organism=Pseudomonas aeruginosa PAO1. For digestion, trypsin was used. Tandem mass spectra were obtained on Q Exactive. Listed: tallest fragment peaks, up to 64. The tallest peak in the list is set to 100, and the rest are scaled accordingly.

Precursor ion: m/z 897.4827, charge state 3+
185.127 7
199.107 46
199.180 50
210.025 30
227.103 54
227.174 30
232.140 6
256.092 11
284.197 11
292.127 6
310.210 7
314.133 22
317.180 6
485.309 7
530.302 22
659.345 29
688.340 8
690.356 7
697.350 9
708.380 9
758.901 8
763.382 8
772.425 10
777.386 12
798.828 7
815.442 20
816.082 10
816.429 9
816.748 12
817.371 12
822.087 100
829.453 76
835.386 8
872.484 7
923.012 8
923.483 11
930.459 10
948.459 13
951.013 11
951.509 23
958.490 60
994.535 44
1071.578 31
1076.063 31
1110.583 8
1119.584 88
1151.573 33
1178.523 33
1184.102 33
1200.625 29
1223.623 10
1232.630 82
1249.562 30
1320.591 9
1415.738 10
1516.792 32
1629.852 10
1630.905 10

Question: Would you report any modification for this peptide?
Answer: Negative.

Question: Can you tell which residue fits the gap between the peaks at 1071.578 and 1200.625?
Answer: The interval measures 129.047 and matches glutamate (E), residue mass 129.043.

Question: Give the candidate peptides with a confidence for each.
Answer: LLPESYSGTLITSKEIEGLELNAGR
Confidence: near certain

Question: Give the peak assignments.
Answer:
int(PE-28) 199.107
a2 199.180
int(PE) 227.103
b2 227.174
y2 232.140
int(PES) 314.133
int(TSK) 317.180
y5 530.302
y6 659.345
y13^2 708.380
y14^2 758.901
y7 772.425
y15^2 815.442
y23^3 822.087
y8 829.453
b9-18 930.459
b9 948.459
y18^2 951.013
y18^2 iso1 951.509
y9 958.490
y19^2 994.535
y10 1071.578
y20^2 1076.063
y21-18^2 1110.583
y21^2 1119.584
y22^2 1184.102
y11 1200.625
y23-18^2 1223.623
y23^2 1232.630
y13 1415.738
y14 1516.792